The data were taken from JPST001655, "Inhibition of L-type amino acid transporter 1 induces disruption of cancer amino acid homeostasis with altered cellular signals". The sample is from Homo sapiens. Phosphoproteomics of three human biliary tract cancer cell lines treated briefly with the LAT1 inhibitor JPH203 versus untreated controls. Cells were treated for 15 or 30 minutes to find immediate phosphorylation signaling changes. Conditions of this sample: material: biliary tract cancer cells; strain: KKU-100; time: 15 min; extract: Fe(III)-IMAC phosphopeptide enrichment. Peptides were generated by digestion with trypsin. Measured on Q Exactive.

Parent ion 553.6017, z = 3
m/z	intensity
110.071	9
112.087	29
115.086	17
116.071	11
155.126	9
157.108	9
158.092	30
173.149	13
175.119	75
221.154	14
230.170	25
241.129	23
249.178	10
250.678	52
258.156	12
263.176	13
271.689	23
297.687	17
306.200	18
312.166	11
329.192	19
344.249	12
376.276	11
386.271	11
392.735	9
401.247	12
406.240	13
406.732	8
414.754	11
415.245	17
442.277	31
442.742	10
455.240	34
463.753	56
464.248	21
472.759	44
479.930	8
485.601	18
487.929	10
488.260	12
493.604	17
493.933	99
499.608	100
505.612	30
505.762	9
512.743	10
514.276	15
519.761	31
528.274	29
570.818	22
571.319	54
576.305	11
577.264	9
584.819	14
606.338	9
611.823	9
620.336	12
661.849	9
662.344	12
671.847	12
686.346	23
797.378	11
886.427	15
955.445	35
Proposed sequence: [+229.1629]-RRS[+79.9663]AEDELAM[+15.9949]R
Match confidence: confident, 98%
Modified residues: a TMT 6/10/11-plex tag on the N-terminus, phosphorylation on S3 and oxidation on M10; Precursor mass error: +1.4 ppm; Explained intensity: 38%; Backbone bonds with an ion: 5 of 10; Observed mass: 1657.783 Da; Residues whose order the peaks leave open: S3-D6, L8-M10
What each peak is: 112.087 [imm. R-NH3], 157.108 [y1-H2O], 158.092 [y1-NH3], 175.119 [y1], 230.170 [tag ion], 258.156 [y2-CH4SO], 263.176 [b2-NH3 2+], 271.689 [b2 2+], 306.200 [b3-H3PO4 2+], 329.192 [y3-CH4SO], 386.271 [b1], 406.240 [b5-H3PO4 2+], 442.277 [y4-CH4SO], 463.753 [b6-H3PO4 2+], 512.743 [b6 2+], 528.274 [b7-H3PO4 2+], 571.319 [y5-CH4SO], 577.264 [b7 2+], 584.819 [b8-H3PO4 2+], 620.336 [b9-H3PO4 2+], 686.346 [y6-CH4SO], 886.427 [y8-CH4SO]